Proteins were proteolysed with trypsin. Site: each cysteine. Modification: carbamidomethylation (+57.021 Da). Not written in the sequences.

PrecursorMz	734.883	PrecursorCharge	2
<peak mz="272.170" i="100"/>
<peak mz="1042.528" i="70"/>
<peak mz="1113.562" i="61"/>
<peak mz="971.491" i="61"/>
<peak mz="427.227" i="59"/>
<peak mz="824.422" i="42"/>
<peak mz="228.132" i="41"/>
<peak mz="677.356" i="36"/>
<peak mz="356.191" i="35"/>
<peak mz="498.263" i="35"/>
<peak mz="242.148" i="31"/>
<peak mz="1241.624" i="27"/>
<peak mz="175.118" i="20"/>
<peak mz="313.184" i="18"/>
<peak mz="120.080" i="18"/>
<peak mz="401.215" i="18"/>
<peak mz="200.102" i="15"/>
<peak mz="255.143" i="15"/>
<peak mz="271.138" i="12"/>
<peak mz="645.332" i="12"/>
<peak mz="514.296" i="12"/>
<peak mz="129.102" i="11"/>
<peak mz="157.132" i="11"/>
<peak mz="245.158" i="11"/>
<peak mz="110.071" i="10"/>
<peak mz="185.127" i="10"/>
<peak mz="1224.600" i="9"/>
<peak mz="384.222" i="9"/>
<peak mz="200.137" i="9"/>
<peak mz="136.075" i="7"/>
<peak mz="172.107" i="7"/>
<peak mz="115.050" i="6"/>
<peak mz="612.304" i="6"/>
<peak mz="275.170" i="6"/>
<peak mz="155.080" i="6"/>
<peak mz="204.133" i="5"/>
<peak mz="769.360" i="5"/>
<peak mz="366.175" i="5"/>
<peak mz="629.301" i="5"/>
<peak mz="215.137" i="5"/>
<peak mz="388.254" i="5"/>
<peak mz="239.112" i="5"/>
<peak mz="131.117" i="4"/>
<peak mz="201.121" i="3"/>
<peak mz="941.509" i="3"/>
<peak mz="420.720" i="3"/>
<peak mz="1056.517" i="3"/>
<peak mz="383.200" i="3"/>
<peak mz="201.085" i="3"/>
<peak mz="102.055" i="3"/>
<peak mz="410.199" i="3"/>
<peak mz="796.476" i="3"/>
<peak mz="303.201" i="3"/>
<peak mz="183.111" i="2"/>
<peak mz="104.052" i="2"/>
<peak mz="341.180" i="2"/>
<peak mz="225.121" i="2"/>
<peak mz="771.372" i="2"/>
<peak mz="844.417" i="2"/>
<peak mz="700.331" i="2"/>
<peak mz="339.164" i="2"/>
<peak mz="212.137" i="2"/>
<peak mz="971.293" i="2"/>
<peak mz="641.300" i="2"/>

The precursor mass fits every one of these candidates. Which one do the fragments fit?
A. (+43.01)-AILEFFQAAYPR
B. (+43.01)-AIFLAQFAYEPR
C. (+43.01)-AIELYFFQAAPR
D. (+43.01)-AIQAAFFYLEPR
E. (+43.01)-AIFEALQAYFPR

Option D. Compare the matched b and y ions: 5 for A, 6 for B, 5 for C, 16 for D and 5 for E.

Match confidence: 0.85
Annotated peaks: y_1 (175.118), y_2 (272.170), y_3 (401.215), y_4 (514.296), y_5 (677.356), y_6 (824.422), y_7 (971.491), y_8 (1042.528), y_9 (1113.562), y_10 (1241.624), b_1 (115.050), b_2 (228.132), b_3 (356.191), b_4 (427.227), b_5 (498.263), b_6 (645.332), y_2-NH3 (255.143), y_3-H2O (383.200), y_10-NH3 (1224.600), y_10-H2O 2+ (612.304), b_3-NH3 (339.164), b_4-NH3 (410.199), a_2 (200.137), int QA-CO (172.107), int QA (200.102), int IQ (242.148), int QAA (271.138), int IQA (313.184), int IQAA (384.222), immonium E (102.055), immonium F (120.080), immonium Y (136.075)